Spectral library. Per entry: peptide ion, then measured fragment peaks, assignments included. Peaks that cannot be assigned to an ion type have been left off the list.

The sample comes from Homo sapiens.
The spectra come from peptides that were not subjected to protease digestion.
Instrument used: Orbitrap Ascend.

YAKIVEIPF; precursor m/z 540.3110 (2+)
120.081:0.05 "immonium F"
136.076:0.06 "immonium Y"
166.087:0.03 "y1"
207.113:0.02 "a2"
263.139:1.00 "y2"
342.203:0.03 "internal-IVE"
363.203:0.02 "b3"
455.286:0.02 "internal-IVEI"
458.276:0.01 "b4-H2O"
476.287:0.07 "b4"
575.356:0.04 "b5"
686.386:0.01 "b6-H2O"
704.399:0.18 "b6"
789.491:0.04 "a7"
799.475:0.04 "b7-H2O"
817.484:0.38 "b7"
Confidence: very high, 99%

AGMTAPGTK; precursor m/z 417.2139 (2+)
127.087:0.04 "internal-PG-CO"
129.066:0.05 "b2"
129.102:0.33 "y1-H2O"
147.113:0.07 "y1"
155.082:0.06 "internal-PG"
230.150:0.05 "y2-H2O"
248.161:0.07 "y2"
256.130:0.05 "internal-PGT"
327.167:0.05 "internal-TAPG"
343.145:0.05 "b4-H2O"
353.185:0.06 "y7(2+)"
361.154:0.04 "b4"
372.690:0.16 "y8-H2O(2+)"
384.225:0.11 "y4-H2O"
402.235:1.00 "y4"
473.272:0.33 "y5"
556.308:0.05 "y6-H2O"
574.320:0.90 "y6"
687.350:0.04 "y7-H2O"
705.363:0.37 "y7"
762.383:0.43 "y8"
Confidence: very high, 99%

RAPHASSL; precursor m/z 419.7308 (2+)
110.069:0.13 "immonium H"
132.102:0.02 "y1"
147.076:0.02 "internal-SS-CO"
175.072:0.03 "internal-SS"
200.151:0.02 "a2"
201.124:0.04 "y2-H2O"
209.104:0.01 "internal-HA"
211.119:0.02 "b2-NH3"
219.134:0.11 "y2"
228.146:0.04 "b2"
235.119:0.02 "internal-PH"
288.156:0.02 "y3-H2O"
308.172:0.02 "b3-NH3"
325.199:0.07 "b3"
434.263:0.47 "a4"
445.231:0.02 "b4-NH3"
462.258:1.00 "b4"
505.299:0.06 "a5"
533.294:0.41 "b5"
592.333:0.02 "a6"
602.315:0.28 "b6-H2O"
620.328:0.41 "b6"
679.368:0.06 "a7"
689.346:0.20 "b7-H2O"
707.362:0.15 "b7"
838.450:0.26 "precursor"
Confidence: very high, 99%

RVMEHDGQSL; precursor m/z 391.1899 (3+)
110.071:0.28 "immonium H"
132.102:0.16 "y1"
219.134:0.07 "y2"
256.177:0.10 "b2"
327.163:0.16 "b5(2+)"
387.219:0.08 "b3"
488.264:0.09 "a4"
516.260:0.53 "b4"
520.734:0.09 "b9(2+)"
653.319:0.21 "b5"
768.346:0.78 "b6"
825.367:1.00 "b7"
925.432:0.34 "a8"
953.426:0.46 "b8"
1022.440:0.31 "b9-H2O"
Confidence: very high, 99%

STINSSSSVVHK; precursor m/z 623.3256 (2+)
110.071:0.04 "immonium H"
129.102:0.03 "y1-H2O"
130.086:0.04 "y1-NH3"
147.113:0.05 "y1"
161.092:0.06 "a2"
171.077:0.04 "b2-H2O"
189.087:0.09 "b2"
200.139:0.02 "internal-IN-CO"
202.082:0.03 "internal-NS"
228.134:0.07 "internal-IN"
266.161:0.06 "y2-H2O"
284.160:0.15 "b3-H2O"
284.175:0.09 "y2"
383.241:0.08 "y3"
398.206:0.02 "b4-H2O"
416.215:0.03 "b4"
463.741:0.03 "y9-H2O(2+)"
464.234:0.03 "y9-NH3(2+)"
472.744:0.05 "y9(2+)"
485.238:0.02 "b5-H2O"
503.250:0.03 "b5"
520.280:0.05 "y10-H2O(2+)"
569.341:0.04 "y5"
579.812:0.04 "y11(2+)"
614.816:0.07 "precursor-NH3(2+)"
656.371:0.13 "y6"
725.397:0.03 "y7-H2O"
743.404:0.31 "y7"
830.438:0.51 "y8"
926.469:0.09 "y9-H2O"
927.456:0.18 "y9-NH3"
944.480:1.00 "y9"
1040.542:0.22 "y10-NH3"
1057.565:0.50 "y10"
1099.539:0.07 "b11"
Confidence: very high, 99%

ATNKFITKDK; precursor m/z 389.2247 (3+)
120.081:0.15 "immonium F"
129.102:0.98 "y1-H2O"
130.086:0.22 "y1-NH3"
145.097:0.20 "a2"
147.113:0.20 "y1"
173.092:0.07 "b2"
212.140:0.06 "internal-TK-H2O"
216.098:0.07 "internal-TN"
230.150:0.25 "internal-TK"
243.145:0.13 "internal-NK"
244.129:0.09 "y2-H2O"
246.145:0.06 "y4(2+)"
262.140:0.52 "y2"
327.166:0.09 "internal-TKD-H2O"
344.193:0.05 "internal-TNK"
345.177:0.16 "internal-TKD"
372.228:0.07 "y3-H2O"
376.221:0.04 "y6(2+)"
415.230:0.11 "b4"
458.262:0.09 "internal-ITKD"
473.271:0.09 "y4-H2O"
491.285:0.75 "y4"
534.306:0.27 "a5"
544.288:0.19 "b5-H2O"
562.299:0.37 "b5"
586.358:0.07 "y5-H2O"
604.368:0.48 "y5"
647.389:0.08 "a6"
675.387:0.04 "b6"
733.426:0.14 "y6-H2O"
751.435:1.00 "y6"
879.530:0.33 "y7"
976.547:0.16 "y8-NH3"
993.574:0.46 "y8"
1094.620:0.78 "y9"
1165.659:0.23 "precursor"
Confidence: very high, 99%